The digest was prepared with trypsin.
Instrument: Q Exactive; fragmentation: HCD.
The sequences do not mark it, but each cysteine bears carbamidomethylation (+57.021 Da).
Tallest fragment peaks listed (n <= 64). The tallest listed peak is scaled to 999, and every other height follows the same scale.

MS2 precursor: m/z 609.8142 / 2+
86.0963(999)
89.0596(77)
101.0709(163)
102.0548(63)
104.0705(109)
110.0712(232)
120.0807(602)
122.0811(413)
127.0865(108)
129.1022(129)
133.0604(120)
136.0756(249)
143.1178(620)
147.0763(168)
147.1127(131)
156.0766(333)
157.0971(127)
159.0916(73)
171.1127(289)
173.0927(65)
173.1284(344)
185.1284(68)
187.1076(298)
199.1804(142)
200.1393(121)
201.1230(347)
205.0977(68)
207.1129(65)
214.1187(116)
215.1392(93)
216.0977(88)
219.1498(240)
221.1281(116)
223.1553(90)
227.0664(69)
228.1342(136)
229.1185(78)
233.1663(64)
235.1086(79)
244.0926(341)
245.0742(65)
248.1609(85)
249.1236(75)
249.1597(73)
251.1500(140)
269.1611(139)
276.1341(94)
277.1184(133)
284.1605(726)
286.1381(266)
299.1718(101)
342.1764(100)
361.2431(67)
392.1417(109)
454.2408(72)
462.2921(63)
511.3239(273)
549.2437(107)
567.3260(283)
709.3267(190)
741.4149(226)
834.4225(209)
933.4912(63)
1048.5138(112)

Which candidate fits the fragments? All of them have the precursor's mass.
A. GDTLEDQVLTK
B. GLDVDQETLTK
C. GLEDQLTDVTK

Chosen: B (GLDVDQETLTK). Ion types: b and y; matched: 3 for A, 9 for B and 4 for C.

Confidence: confident, 99%
Peak labels: 86.0963 is L/I immonium, 101.0709 is Q immonium, 102.0548 is E immonium, 129.1022 is y1-H2O, 143.1178 is a2, 147.1127 is y1, 171.1127 is b2, 248.1609 is y2, 286.1381 is b3, 361.2431 is y3, 462.2921 is y4, 834.4225 is y7, 933.4912 is y8, 1048.5138 is y9